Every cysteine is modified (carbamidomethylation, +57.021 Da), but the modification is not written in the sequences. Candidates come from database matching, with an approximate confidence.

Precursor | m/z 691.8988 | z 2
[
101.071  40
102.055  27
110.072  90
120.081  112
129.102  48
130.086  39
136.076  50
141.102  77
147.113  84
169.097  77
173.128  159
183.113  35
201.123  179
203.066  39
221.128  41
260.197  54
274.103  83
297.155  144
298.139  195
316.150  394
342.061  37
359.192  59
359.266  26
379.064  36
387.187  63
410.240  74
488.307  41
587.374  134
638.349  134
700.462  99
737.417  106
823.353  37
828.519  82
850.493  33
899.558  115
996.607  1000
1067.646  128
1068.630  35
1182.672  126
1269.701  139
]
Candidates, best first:
#1 ISDAPAQIVEVLK (confident)
Elemental formula: C62H107N15O20 | Calculated monoisotopic mass: 1381.7817 Da | Cleavages seen: 12 of 12 | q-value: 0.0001 | Neutral mass: 1381.783 Da | Order not shown by the fragments: none
Annotated peaks: 101.07 (immonium Q); 102.06 (immonium E); 129.10 (y1-H2O); 130.09 (y1-NH3); 141.10 (int AP-CO); 147.11 (y1); 169.10 (int AP); 173.13 (a2); 183.11 (b2-H2O); 201.12 (b2); 203.07 (int SD); 260.20 (y2); 274.10 (int SDA); 297.16 (int PAQ); 298.14 (b3-H2O); 316.15 (b3); 359.19 (a4); 359.27 (y3); 387.19 (b4); 410.24 (int PAQI); 488.31 (y4); 587.37 (y5); 638.35 (int PAQIVE); 700.46 (y6); 828.52 (y7); 899.56 (y8); 996.61 (y9); 1067.65 (y10); 1182.67 (y11); 1269.70 (y12)

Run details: The biological source of the sample is Danio rerio. Conditions of this sample: material: larval heads. enzyme=trypsin. What were the spectra measured on? Q Exactive. The peak lists were processed by MaxQuant, which moves fragments of known charge to their 1+ m/z.